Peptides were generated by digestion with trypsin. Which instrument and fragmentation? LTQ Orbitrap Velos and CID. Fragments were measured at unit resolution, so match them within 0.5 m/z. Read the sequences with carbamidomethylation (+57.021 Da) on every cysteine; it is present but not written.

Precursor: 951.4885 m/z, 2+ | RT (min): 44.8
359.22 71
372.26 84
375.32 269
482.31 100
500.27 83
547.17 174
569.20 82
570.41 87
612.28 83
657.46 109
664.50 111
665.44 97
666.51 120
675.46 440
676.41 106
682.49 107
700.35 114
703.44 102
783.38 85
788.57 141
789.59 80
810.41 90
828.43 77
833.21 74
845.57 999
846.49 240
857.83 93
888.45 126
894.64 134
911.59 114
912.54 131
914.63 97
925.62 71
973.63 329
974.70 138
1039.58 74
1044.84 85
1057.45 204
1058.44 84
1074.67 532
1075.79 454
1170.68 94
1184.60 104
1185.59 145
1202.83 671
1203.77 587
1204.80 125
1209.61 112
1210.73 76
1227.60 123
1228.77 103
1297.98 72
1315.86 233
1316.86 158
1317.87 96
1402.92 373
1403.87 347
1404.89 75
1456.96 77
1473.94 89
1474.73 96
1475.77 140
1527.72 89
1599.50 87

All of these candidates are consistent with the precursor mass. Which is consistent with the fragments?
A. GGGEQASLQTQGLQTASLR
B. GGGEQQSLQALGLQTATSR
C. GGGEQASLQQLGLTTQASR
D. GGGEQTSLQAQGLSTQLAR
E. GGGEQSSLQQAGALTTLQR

Final answer: A, GGGEQASLQTQGLQTASLR.

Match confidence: 99%
Peaks accounted for:
- y3, 375.32
- b6-H2O, 482.31
- b6, 500.27
- b7-NH3, 570.41
- y6-H2O, 657.46
- y6, 675.46
- y6 M+1, 676.41
- b8-H2O, 682.49
- b8, 700.35
- y7, 788.57
- y7 M+1, 789.59
- b9-H2O, 810.41
- b9, 828.43
- y8, 845.57
- y8 M+1, 846.49
- y17(2+), 894.64
- b10-H2O, 911.59
- b10-NH3, 912.54
- y9, 973.63
- y9 M+1, 974.70
- b11-H2O, 1039.58
- b11, 1057.45
- b11 M+1, 1058.44
- y10, 1074.67
- y10 M+1, 1075.79
- y11, 1202.83
- y11 M+1, 1203.77
- b13-H2O, 1209.61
- b13, 1227.60
- b13 M+1, 1228.77
- y12-H2O, 1297.98
- y12, 1315.86
- y12 M+1, 1316.86
- y13, 1402.92
- y13 M+1, 1403.87
- y14, 1473.94
- b16, 1527.72